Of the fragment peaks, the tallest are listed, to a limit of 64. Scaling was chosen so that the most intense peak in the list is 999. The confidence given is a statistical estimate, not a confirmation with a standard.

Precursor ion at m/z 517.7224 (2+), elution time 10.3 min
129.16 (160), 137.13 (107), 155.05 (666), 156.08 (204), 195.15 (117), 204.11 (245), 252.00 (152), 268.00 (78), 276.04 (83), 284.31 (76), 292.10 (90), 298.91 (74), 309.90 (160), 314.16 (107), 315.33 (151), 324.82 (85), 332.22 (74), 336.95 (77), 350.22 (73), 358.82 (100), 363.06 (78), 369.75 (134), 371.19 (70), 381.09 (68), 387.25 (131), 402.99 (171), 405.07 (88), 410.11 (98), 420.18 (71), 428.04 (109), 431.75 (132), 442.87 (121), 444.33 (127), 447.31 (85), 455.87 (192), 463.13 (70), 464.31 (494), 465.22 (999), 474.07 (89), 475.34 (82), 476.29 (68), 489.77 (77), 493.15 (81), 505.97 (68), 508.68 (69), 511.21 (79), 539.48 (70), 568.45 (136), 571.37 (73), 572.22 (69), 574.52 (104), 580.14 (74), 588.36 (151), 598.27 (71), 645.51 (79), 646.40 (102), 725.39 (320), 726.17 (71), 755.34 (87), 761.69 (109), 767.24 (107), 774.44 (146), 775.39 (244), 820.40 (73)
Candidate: DGHHC(cam)C(cam)LK(+8), 99%
Formula: C34[13C]6H63N13[15N]2O13S2 | Theoretical neutral mass: 1033.4313 Da | Precursor error: -1.0 ppm | Bonds covered: 5 of 7 | Protein's organism: Homo sapiens | Observed mass: 1033.430 Da | Residues whose order the peaks leave open: D1-H3
Identified fragments:
137.13	y1-H2O
155.05	y1
268.00	y2
292.10	b3-H2O
309.90	b3
410.11	y3-H2O
428.04	y3
431.75	y6²⁺ or b7-H2O²⁺
447.31	b4
508.68	p-H2O²⁺
588.36	y4
725.39	y5
767.24	b6

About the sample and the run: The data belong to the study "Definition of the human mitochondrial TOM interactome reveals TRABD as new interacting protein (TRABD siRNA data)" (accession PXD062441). The sample derives from Homo sapiens. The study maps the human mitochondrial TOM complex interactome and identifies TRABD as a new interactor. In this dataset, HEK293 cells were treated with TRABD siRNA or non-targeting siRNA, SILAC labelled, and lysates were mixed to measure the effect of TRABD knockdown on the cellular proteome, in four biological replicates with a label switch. Conditions of this sample: strain: HEK293 Flp-In T-REx; material: whole cell lysate; medium: SILAC DMEM high glucose with 10% dialyzed FBS; time: 72 h after siRNA transfection; silac mix: TRABD siRNA versus non-targeting siRNA. Proteins were cut into peptides with trypsin. The mass spectrometer used was Orbitrap Ascend, with HCD as the fragmentation method. Fragment masses are of low resolution, good to about 0.5 m/z.